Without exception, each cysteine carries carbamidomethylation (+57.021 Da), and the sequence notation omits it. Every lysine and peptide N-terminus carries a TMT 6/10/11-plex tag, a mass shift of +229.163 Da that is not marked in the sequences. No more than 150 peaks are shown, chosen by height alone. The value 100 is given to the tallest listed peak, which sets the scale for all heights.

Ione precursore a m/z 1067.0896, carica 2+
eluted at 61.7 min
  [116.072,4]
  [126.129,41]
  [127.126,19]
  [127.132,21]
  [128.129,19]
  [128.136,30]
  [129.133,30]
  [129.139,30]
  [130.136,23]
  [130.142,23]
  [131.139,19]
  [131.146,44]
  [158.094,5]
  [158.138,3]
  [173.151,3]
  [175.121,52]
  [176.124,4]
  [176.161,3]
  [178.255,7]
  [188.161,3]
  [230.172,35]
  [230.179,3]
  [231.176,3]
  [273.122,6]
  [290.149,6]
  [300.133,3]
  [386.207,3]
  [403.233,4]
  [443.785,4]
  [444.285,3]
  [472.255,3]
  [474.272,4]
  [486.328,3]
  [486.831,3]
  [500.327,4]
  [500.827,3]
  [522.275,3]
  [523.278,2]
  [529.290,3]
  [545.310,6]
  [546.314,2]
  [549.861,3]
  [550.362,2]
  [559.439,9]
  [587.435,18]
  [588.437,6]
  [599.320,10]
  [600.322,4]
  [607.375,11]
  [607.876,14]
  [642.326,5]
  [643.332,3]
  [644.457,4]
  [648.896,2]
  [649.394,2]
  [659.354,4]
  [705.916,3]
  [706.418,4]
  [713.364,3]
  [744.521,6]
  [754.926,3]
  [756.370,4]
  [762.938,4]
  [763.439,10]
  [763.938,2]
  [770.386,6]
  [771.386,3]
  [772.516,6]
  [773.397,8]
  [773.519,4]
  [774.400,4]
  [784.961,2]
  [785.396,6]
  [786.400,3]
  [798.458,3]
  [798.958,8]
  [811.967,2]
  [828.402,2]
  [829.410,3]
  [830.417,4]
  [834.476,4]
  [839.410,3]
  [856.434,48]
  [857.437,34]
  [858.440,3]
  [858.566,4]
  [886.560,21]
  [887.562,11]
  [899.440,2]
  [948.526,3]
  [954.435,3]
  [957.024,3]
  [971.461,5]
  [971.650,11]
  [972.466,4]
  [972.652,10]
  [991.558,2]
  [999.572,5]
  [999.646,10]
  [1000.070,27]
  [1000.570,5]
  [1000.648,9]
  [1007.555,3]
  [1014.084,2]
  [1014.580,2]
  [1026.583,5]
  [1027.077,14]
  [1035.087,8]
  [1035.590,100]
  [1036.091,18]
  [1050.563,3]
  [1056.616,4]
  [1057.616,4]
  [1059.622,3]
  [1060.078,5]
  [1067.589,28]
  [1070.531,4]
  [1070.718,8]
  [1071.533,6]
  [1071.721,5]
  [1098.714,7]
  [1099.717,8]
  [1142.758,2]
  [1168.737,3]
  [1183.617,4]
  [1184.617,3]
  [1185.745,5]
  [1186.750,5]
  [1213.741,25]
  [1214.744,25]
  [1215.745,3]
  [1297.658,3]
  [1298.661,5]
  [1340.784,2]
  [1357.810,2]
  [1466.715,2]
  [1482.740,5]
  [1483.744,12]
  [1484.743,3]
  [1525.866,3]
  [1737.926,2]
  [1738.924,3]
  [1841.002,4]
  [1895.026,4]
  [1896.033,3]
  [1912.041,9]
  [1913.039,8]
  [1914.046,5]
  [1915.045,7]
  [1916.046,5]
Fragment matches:
175.121,y1
290.149,y2
403.233,y3
474.272,y4
545.310,y5
659.354,y6
773.397,y7
587.435,b1
644.457,b2
772.516,b3
886.560,b4
999.646,b5
1098.714,b6
1213.741,b7
607.375,b7^2
158.094,y1-17
273.122,y2-17
386.207,y3-17
642.326,y6-17
756.370,y7-17
856.434,y8-64
971.461,y9-64
1070.531,y10-64
1183.617,y11-64
1297.658,y12-64
1482.740,y14-64
559.439,a1
744.521,a3
858.566,a4
971.650,a5
1070.718,a6
1185.745,a7
1035.087,precursor-64^2
300.133,int(GQN)
230.172,intact tag
126.129,reporter ion
127.126,reporter ion
127.132,reporter ion
128.129,reporter ion
128.136,reporter ion
129.133,reporter ion
129.139,reporter ion
130.136,reporter ion
130.142,reporter ion
131.139,reporter ion
131.146,reporter ion
176.124,y1 M+1
231.176,intact tag M+1
546.314,y5 M+1
588.437,b1 M+1
607.876,b7^2 M+1
643.332,y6-17 M+1
773.519,b3 M+1
774.400,y7 M+1
857.437,y8-64 M+1
858.440,y8-64 M+2
887.562,b4 M+1
972.466,y9-64 M+1
972.652,a5 M+1
1000.648,b5 M+1
1071.721,a6 M+1
1099.717,b6 M+1
1184.617,y11-64 M+1
1186.750,a7 M+1
1214.744,b7 M+1
1215.745,b7 M+2
1298.661,y12-64 M+1
Proposed peptide: KGQNIVDM(ox)NNAAIDR (99%)
Mods: oxidation on M8; Chemical formula: C83[13C]8H155N25[15N]2O29S; Calculated monoisotopic mass: 2132.1414 Da; Error: +10.9 ppm; Intensity explained: 63%; Bond coverage: 14 of 14; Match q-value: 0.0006; Protein: Pyruvate:ferredoxin oxidoreductase (Dhaf_0054, B8FY18); Protein's organism: Desulfitobacterium hafniense; Observed mass: 2132.165 Da; Order not shown by the fragments: none

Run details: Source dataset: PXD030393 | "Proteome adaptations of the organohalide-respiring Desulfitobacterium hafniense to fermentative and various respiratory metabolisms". Taxonomy: Desulfitobacterium hafniense DCB-2. Conditions of this sample: strain: DCB-2; material: cells; extract: OFF-Gel peptide fraction; fraction: 07. Protein cleavage by trypsin. Acquisition: HCD on Orbitrap Fusion Lumos.